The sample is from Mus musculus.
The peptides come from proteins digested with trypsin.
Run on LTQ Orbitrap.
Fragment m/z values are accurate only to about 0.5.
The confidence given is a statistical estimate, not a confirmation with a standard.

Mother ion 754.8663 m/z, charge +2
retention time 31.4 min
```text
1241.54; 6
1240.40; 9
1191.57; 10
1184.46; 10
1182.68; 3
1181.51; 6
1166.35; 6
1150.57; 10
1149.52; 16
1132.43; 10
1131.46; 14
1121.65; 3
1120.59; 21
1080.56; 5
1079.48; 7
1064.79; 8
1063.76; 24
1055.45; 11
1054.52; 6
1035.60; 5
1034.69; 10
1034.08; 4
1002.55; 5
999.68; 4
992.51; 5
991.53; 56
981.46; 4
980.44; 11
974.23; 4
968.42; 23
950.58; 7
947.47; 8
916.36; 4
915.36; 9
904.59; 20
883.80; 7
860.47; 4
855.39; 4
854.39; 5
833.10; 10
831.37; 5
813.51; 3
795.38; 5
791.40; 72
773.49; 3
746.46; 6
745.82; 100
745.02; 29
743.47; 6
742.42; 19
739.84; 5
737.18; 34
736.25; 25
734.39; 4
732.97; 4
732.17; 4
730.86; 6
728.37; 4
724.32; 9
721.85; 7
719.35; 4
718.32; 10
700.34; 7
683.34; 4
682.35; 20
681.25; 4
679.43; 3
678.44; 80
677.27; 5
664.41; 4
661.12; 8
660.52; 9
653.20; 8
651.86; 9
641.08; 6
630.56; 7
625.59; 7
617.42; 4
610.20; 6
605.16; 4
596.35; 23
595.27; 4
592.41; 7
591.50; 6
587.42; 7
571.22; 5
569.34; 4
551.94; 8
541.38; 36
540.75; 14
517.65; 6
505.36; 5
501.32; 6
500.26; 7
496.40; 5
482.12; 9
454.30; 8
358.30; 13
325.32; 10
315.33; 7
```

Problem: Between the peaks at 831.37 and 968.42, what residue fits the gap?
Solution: The gap is 137.05, which matches histidine (H), residue mass 137.06.

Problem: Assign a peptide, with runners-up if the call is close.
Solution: STEAESILHSEGSR[Label:13C(6)] (confidence 0.99)

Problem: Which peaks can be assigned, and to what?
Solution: 325.32 -> y3, 454.30 -> y4, 500.26 -> b5-H2O, 541.38 -> y5, 596.35 -> y11++, 605.16 -> b6, 651.86 -> y12-H2O++, 678.44 -> y6, 679.43 -> y6 13C, 700.34 -> b7-H2O, 718.32 -> b7, 719.35 -> b7 13C, 745.82 -> precursor-H2O++, 773.49 -> y7-H2O, 791.40 -> y7, 831.37 -> b8, 904.59 -> y8, 968.42 -> b9, 991.53 -> y9, 992.51 -> y9 13C, 1055.45 -> b10, 1120.59 -> y10, 1121.65 -> y10 13C, 1184.46 -> b11, 1191.57 -> y11

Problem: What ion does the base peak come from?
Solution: It is precursor-H2O++ at m/z 745.82: the whole peptide after loss of water.

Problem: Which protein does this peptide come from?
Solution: Inactive tyrosine-protein kinase PEAK1 (Peak1, Q69Z38), residues 901 to 914.

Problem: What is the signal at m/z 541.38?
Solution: Peak at m/z 541.38, assigned y5: the last 5 residues (SEGSR), charge 1+.

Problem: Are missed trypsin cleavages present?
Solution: No missed sites.